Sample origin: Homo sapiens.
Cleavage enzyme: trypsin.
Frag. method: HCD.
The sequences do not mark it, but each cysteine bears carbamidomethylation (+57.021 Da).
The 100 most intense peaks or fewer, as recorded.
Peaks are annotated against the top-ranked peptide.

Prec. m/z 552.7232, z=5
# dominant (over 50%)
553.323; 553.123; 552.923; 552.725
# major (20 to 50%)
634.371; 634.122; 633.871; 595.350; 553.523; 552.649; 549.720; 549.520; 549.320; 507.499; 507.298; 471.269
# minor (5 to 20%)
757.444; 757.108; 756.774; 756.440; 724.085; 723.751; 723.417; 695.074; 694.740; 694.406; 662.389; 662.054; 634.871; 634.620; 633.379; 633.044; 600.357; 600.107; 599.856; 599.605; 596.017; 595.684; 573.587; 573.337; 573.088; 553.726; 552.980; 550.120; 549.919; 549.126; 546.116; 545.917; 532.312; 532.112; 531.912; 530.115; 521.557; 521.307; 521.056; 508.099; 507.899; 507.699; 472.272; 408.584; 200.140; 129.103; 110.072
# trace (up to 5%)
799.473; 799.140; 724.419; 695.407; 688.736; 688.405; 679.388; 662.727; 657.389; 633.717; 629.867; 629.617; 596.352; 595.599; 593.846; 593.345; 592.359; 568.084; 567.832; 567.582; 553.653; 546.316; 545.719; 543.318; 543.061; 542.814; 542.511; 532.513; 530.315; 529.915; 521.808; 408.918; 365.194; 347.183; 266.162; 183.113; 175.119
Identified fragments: 175.119: y1 +R, 471.269: y4 +PAQ, 408.584: y10^3+, 595.350: y15^3+, 633.044: y16^3+ +L, 662.054: y17^3+ +S, 694.406: y18^3+ +P, 723.417: y19^3+ +S, 756.440: y20^3+ +V, 799.140: y21^3+ +K, 507.298: y22^5+ +H, 529.915: y23^5+ +L, 365.194: b3 +NLH, 592.359: b5 +KV, 679.388: b6 +S, 347.183: b3-18, 200.140: a2, 549.126: p-18^5+, 549.320: p-17^5+, 552.725: p^5+, 110.072: H immonium, 408.918: y10^3+ 13C, 472.272: y4 13C, 507.499: y22^5+ 13C, 507.699: y22^5+ 13C2, 507.899: y22^5+ 13C3, 530.115: y23^5+ 13C, 530.315: y23^5+ 13C2, 549.520: p-17^5+ 13C, 549.720: p-17^5+ 13C2, 549.919: p-17^5+ 13C3, 552.923: p^5+ 13C, 553.123: p^5+ 13C2, 553.323: p^5+ 13C3, 595.684: y15^3+ 13C, 596.017: y15^3+ 13C2, 596.352: y15^3+ 13C3, 633.379: y16^3+ 13C, 633.717: y16^3+ 13C2, 662.389: y17^3+ 13C, 662.727: y17^3+ 13C2, 694.740: y18^3+ 13C, 695.074: y18^3+ 13C2, 695.407: y18^3+ 13C3, 723.751: y19^3+ 13C, 724.085: y19^3+ 13C2, 724.419: y19^3+ 13C3, 756.774: y20^3+ 13C, 757.108: y20^3+ 13C2, 757.444: y20^3+ 13C3, 799.473: y21^3+ 13C
Candidate: NLHKVSPSLKGFLDRLLVRDPAQR [near certain]
Elemental formula: C123H207N39O33
Bonds covered: 12 of 23
From protein: Serine/threonine-protein kinase PAK 4 (PAK4, O96013)
Residues: 537-560
Taxon: Homo sapiens
Residues whose order the peaks leave open: K10-D14, R15-D20, P21-Q23